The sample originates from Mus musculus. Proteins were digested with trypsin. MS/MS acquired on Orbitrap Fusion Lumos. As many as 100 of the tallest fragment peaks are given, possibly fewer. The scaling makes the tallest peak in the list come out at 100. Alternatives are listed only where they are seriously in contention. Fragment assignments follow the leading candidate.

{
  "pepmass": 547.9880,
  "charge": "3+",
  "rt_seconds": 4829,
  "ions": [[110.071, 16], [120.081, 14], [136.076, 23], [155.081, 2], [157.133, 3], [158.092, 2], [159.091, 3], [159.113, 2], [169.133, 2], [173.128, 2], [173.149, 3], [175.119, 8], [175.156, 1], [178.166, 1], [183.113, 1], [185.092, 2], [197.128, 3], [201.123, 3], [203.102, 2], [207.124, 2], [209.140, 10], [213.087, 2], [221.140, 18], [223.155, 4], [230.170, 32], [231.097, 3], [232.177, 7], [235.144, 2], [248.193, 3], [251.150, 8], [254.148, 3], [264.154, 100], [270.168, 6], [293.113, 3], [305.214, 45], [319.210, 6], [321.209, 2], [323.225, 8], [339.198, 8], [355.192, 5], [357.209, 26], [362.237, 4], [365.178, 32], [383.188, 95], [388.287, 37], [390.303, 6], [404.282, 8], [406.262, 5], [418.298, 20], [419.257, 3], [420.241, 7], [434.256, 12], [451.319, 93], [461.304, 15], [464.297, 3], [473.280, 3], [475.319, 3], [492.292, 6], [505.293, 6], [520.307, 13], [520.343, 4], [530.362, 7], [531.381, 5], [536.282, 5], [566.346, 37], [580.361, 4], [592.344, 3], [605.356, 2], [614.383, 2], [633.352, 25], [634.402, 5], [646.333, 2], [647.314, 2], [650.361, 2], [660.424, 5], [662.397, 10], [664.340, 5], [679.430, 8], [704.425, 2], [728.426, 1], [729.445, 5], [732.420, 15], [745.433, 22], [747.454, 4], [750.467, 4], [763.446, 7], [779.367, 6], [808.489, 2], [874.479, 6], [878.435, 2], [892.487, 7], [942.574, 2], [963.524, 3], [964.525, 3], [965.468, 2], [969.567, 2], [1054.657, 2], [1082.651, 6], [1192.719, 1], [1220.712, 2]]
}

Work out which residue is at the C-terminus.
K = lysine.

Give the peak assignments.
y1: 451.319
intact tag: 305.214
y2: 566.346
b8-H2O: 745.433
imm H: 110.071
b7: 662.397
y3: 679.430
b2: 251.150
b8: 763.446
b9: 892.487
b5: 492.292
b9-H2O: 874.479
a7: 634.402
a2: 223.155
y4: 750.467
a5: 464.297
b10 isotope: 964.525
b10: 963.524

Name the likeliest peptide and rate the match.
- HLAGLGLTEAIDK(tmtpro) [high, 99%]

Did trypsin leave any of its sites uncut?
No site was missed.

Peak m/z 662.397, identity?
The peak at m/z 662.397 is the ion b7, which here means the first 7 residues (HLAGLGL), charge 1+.

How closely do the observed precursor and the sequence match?
The expected m/z is 547.9880, making the error 0.0 ppm.

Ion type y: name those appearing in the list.
y1, y2, y3 and y4.